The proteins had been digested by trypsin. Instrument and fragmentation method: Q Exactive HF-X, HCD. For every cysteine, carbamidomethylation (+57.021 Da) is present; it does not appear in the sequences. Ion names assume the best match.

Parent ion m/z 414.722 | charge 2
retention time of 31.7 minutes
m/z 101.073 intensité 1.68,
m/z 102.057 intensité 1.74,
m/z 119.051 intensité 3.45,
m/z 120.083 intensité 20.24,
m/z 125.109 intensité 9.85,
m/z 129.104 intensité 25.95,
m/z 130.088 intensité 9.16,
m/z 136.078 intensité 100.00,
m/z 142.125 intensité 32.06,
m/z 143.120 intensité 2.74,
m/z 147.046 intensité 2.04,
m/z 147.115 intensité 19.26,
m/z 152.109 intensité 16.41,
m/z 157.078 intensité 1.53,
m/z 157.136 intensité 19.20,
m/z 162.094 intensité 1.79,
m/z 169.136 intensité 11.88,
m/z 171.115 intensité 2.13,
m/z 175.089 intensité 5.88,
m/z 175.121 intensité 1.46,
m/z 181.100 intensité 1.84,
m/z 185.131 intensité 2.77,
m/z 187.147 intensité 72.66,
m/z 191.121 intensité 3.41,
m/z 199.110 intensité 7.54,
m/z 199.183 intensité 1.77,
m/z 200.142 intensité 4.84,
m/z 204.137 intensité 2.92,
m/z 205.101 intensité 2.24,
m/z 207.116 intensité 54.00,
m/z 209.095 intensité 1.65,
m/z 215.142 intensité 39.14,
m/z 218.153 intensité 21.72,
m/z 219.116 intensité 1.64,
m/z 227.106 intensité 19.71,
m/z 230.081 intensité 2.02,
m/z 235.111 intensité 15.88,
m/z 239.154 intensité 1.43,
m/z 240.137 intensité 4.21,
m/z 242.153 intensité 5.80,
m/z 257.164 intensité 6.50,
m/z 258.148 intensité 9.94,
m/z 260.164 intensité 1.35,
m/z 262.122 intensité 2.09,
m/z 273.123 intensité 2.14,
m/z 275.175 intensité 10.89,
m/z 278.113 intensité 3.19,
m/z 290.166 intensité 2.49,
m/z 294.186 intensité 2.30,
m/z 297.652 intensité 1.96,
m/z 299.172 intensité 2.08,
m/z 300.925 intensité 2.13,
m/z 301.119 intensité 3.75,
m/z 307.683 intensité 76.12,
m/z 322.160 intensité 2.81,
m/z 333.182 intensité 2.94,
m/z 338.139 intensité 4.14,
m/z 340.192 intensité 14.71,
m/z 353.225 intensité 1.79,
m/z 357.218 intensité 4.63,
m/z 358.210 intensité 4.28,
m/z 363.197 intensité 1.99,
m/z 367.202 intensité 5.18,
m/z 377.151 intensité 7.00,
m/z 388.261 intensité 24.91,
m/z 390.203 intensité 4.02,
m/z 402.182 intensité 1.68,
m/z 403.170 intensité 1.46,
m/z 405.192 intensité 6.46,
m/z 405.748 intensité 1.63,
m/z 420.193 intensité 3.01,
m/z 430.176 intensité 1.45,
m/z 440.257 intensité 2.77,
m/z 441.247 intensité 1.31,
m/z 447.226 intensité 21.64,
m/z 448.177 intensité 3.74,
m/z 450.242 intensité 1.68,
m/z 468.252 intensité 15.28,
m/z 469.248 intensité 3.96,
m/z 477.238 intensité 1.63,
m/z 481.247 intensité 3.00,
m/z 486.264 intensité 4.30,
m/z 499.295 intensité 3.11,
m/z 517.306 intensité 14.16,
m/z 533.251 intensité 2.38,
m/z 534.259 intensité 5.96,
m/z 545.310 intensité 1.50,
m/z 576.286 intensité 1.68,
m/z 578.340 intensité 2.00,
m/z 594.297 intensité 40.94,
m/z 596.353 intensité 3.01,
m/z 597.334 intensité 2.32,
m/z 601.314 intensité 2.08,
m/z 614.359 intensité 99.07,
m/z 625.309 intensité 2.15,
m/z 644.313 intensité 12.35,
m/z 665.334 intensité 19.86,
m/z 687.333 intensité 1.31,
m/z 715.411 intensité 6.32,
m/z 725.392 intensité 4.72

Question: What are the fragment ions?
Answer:
129.104	y1-18
130.088	y1-17
136.078	immonium Y
147.115	y1
157.136	a2
185.131	b2
204.137	y2
367.202	y3
481.247	y4
625.309	b5
644.313	y5

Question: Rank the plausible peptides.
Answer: AIYNYGK
Match confidence: 95%
Also possible: -